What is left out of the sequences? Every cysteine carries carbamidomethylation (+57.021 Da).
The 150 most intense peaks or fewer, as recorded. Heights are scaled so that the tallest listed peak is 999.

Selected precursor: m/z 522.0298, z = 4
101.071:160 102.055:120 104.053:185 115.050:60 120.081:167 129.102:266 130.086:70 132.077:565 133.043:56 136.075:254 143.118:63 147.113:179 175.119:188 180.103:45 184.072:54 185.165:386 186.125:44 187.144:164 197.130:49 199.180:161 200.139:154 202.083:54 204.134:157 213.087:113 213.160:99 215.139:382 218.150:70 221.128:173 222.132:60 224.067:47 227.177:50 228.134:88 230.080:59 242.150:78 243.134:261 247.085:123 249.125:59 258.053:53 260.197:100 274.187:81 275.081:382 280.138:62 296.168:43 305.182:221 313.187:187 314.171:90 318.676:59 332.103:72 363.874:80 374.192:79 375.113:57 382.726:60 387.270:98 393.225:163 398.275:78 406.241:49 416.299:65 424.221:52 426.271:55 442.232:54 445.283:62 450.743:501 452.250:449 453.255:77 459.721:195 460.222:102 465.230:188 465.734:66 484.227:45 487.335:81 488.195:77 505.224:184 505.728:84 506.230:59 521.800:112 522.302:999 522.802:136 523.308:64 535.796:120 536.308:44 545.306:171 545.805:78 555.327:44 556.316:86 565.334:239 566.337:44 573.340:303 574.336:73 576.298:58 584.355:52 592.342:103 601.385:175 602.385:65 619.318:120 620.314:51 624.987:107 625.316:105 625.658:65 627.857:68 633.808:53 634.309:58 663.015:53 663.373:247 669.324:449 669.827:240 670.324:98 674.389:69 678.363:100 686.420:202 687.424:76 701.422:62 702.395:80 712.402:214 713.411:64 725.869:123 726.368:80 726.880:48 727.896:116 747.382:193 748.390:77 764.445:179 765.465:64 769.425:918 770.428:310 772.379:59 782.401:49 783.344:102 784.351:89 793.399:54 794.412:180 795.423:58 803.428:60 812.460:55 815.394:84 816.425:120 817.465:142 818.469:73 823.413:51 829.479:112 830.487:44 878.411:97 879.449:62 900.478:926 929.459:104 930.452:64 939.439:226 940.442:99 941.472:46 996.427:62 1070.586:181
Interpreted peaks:
y1 +R	175.119
y3 +IK	416.299
y4 +A	487.335
y5 +N	601.385
y6 +Y	764.445
y6 2+	382.726
y9 2+ +PDI	545.306
y9 3+	363.874
y14 2+	823.413
y16 3+ +NL	624.987
b2 +VI	213.160
y3-NH3 2+	200.139
y5-NH3	584.355
y9-H2O 2+	536.308
a2	185.165
E immonium	102.055
Y immonium	136.075
y9 2+ 13C	545.805
y5 13C	602.385
y16 3+ 13C	625.316
Leading candidate: VINLDKD[Dehydrated]SEPDIYNAIKR - less likely, 10% / VINLD[Dehydrated]KDSEPDIYNAIKR - less likely, 10% / VINLDKDSE[Dehydrated]PDIYNAIKR - less likely, 5% / VINLDKDS[Dehydrated]EPDIYNAIKR - less likely, 5%
Measured neutral mass: 2084.090 Da

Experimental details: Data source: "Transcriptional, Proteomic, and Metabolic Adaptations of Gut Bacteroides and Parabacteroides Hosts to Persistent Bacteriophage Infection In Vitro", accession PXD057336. Protease for the digest: trypsin. Measured on Orbitrap Exploris 480 (HCD).